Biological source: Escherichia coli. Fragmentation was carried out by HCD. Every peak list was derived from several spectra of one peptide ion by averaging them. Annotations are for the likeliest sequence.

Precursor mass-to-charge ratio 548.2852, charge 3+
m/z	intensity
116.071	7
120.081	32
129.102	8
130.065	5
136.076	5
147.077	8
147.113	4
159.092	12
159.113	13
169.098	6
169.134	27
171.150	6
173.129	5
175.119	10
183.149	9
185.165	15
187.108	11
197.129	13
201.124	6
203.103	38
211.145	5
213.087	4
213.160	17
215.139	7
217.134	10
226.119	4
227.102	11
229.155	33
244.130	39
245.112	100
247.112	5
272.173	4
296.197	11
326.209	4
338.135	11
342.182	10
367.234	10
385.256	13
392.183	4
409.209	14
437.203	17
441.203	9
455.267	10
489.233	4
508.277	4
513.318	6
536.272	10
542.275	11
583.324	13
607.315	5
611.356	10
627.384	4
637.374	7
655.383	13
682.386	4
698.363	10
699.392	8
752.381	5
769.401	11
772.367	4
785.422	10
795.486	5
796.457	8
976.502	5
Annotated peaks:
m/z 159.092: imm W
m/z 173.129: a2
m/z 175.119: y1
m/z 201.124: b2
m/z 296.197: b3-18
m/z 385.256: y3
m/z 513.318: y4
m/z 542.275: parent-18(3+)
m/z 699.392: y5
m/z 796.457: y6
Peptide call: LSIMWDTPWQPIR
Assignment confidence: highly likely
Chemical formula: C77H115N19O19S
Monoisotopic mass: 1641.8337 Da
Explained intensity: 12%
Cleavages seen: 6 of 12
Taxon: Escherichia coli